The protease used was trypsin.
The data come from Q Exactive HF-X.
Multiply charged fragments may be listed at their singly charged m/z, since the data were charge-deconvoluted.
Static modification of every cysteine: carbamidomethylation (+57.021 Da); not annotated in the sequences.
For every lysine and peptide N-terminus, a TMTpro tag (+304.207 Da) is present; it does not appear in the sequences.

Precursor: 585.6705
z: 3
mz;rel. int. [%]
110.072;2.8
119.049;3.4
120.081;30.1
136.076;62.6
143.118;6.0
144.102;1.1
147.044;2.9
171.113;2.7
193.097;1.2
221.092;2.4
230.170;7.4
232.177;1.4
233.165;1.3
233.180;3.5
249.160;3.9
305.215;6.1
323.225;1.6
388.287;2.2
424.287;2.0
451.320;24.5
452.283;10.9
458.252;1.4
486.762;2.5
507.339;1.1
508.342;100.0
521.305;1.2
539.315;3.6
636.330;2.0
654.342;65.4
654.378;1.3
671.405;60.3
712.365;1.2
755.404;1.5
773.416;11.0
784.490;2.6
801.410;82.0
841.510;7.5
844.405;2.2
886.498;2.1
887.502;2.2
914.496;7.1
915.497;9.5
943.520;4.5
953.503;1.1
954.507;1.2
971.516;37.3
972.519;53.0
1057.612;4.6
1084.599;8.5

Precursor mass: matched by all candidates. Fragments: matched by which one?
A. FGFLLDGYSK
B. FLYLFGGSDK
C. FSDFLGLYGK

FSDFLGLYGK, option C.

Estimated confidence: very strong, 99%
Fragment matches:
mz,ion
120.08,immonium F
136.08,immonium Y
143.12,internal LG-CO
171.11,internal LG
193.10,internal YG-CO
221.09,internal YG
305.22,intact tag
424.29,a1
451.32,y1
452.28,b1
508.34,y2
521.31,b2-H2O
539.32,b2
636.33,b3-H2O
654.34,b3
654.38,y3-NH3
671.41,y3
773.42,a4
784.49,y4
801.41,b4
841.51,y5
886.50,a5
887.50,a5 13C
914.50,b5
943.52,a6
953.50,b6-H2O
954.51,b6-H2O 13C
971.52,b6
1084.60,b7